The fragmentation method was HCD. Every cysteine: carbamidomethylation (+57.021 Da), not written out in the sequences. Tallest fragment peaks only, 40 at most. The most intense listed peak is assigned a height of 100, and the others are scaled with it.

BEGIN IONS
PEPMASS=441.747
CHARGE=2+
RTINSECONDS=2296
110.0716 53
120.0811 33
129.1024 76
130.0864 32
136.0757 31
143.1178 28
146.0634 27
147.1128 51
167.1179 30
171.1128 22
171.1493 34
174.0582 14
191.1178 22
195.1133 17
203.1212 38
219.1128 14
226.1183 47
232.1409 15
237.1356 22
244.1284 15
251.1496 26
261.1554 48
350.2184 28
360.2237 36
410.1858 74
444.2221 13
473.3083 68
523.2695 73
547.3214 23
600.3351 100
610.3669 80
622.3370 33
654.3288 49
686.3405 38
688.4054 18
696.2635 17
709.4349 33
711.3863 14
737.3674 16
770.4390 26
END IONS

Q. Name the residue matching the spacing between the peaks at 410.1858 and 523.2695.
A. The observed gap, 113.0837, agrees with the residue mass of leucine or isoleucine (L/I), 113.0841.

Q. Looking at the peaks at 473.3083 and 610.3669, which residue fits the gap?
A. Taking the difference yields 137.0586, in agreement with histidine (H), residue mass 137.0589.

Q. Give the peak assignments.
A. 147.1128 is y1 | 261.1554 is y2 | 360.2237 is y3 | 473.3083 is y4 | 610.3669 is y5 | 709.4349 is y6 | 174.0582 is b1 | 410.1858 is b3 | 523.2695 is b4 | 622.3370 is b5 | 129.1024 is y1-H2O | 130.0864 is y1-NH3 | 244.1284 is y2-NH3 | 146.0634 is a1 | 237.1356 is int. VH | 251.1496 is int. HL | 350.2184 is int. VHL | 110.0716 is Imm-H

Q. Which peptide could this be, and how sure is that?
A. (+42.01)-MVHLVNK (almost certain, 99%)

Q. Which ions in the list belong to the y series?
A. y1, y2, y3, y4, y5 and y6.

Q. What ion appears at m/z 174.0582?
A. The identity of the m/z 174.0582 peak is b1: the first residue (M), charge 1+.

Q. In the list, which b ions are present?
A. b1, b3, b4 and b5.